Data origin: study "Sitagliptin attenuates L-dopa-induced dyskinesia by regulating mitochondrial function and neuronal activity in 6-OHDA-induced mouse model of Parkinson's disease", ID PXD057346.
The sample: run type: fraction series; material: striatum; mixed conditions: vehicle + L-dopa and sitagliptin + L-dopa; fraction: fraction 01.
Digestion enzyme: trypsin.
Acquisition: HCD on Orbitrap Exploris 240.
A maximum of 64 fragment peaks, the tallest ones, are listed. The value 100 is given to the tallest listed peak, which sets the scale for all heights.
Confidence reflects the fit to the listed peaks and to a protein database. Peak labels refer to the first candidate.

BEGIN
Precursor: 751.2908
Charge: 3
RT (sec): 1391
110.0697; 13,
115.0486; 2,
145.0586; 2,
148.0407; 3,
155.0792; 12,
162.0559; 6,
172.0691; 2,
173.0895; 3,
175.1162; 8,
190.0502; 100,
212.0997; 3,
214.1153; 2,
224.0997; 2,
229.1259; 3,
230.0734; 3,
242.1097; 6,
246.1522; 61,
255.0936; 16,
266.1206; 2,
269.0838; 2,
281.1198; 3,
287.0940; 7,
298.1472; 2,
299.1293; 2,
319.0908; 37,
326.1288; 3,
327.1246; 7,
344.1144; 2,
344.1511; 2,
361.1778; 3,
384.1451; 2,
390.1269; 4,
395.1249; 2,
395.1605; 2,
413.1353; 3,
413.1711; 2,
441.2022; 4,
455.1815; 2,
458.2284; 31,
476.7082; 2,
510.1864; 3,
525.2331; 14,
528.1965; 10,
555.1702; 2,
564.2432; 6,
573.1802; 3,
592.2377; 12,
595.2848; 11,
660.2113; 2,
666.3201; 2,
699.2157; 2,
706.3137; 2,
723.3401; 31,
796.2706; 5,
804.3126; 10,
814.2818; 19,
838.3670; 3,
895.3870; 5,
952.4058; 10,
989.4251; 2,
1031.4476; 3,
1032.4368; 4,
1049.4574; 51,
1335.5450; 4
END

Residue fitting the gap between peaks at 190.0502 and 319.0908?
That is a gap of 129.0406, so it matches glutamate (E) (residue mass 129.0426).

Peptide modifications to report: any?
Yes, this peptide carries acetylation on the N-terminus and oxidation on M1.

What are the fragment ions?
175.1162: y1, 246.1522: y2, 361.1778: y3, 458.2284: y4, 595.2848: y5, 298.1472: y5++, 666.3201: y6, 723.3401: y7, 838.3670: y8, 895.3870: y9, 952.4058: y10, 476.7082: y10++, 1049.4574: y11, 525.2331: y11++, 1335.5450: y15, 190.0502: b1, 319.0908: b2, 390.1269: b3, 229.1259: y2-NH3, 344.1511: y3-NH3, 441.2022: y4-NH3, 706.3137: y7-NH3, 1031.4476: y11-H2O, 1032.4368: y11-NH3, 255.0936: b2-CH4SO, 326.1288: b3-CH4SO, 162.0559: a1, 115.0486: internal GG, 145.0586: internal GS, 155.0792: internal PG, 172.0691: internal GGG, 212.0997: internal PGG, 224.0997: internal PGS-H2O, 230.0734: internal GGD, 242.1097: internal PGS, 266.1206: internal GAH, 287.0940: internal GGGD, 299.1293: internal PGSG, 327.1246: internal GGDP, 384.1451: internal PGGDG, 413.1711: internal PGSGGG, 455.1815: internal PGGDGA, 110.0697: immonium H

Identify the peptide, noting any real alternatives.
(+42.01)-M(+15.99)EAPGSGGGDGGGDPGGDGAHPDAR
Assignment confidence: 0.99

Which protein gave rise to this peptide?
Phosphatidylinositol 3,4,5-trisphosphate-dependent Rac exchanger 1 protein (Prex1, Q69ZK0), residues 1 to 25.